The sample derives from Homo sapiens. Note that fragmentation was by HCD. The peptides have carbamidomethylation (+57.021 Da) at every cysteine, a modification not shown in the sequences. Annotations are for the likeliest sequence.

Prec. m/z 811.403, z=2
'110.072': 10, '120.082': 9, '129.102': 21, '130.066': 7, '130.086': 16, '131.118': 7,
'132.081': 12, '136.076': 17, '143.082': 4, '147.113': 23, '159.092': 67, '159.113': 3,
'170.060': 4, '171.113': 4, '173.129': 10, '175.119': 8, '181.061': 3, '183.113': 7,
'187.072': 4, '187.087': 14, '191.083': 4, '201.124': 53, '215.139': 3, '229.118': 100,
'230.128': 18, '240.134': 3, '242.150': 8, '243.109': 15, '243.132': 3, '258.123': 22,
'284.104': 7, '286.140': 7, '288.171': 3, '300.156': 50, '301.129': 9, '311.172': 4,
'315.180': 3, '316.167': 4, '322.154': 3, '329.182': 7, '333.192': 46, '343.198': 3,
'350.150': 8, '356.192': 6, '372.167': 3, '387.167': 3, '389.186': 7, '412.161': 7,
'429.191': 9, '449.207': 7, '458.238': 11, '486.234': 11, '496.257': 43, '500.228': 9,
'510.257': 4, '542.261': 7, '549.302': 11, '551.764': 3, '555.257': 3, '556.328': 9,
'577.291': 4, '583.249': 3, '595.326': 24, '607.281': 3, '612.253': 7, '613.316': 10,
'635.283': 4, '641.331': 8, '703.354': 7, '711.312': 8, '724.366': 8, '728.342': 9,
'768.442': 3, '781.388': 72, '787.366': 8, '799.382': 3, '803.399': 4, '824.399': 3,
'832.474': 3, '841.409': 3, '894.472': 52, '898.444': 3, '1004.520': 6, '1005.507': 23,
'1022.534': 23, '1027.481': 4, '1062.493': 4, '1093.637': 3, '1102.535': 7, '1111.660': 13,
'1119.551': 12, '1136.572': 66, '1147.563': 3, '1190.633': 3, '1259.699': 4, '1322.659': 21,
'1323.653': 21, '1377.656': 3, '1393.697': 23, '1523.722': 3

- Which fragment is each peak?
  147.113	y1
333.192	y2
496.257	y3
595.326	y4
724.366	y5
781.388	y6
894.472	y7
1022.534	y8
1136.572	y9
1322.659	y10
1393.697	y11
229.118	b2
300.156	b3
486.234	b4
728.342	b6
898.444	b8
1027.481	b9
129.102	y1-H2O
130.086	y1-NH3
315.180	y2-H2O
316.167	y2-NH3
1004.520	y8-H2O
1005.507	y8-NH3
1119.551	y9-NH3
583.249	b5-NH3
711.312	b6-NH3
824.399	b7-NH3
201.124	a2
458.238	a4
171.113	int(LG)
187.072	int(GE)
230.128	int(AW-CO)
242.150	int(QL)
243.109	int(NQ)
258.123	int(AW)
286.140	int(GEV)
301.129	int(WN)
322.154	int(YW-CO)
350.150	int(YW)
356.192	int(NQL)
372.167	int(AWN)
387.167	int(EAW)
429.191	int(WNQ)
500.228	int(AWNQ)
136.076	Y immonium
159.092	W immonium
1323.653	y10 M+1

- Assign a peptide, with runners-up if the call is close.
  VEAWNQLGEVYWK - 0.99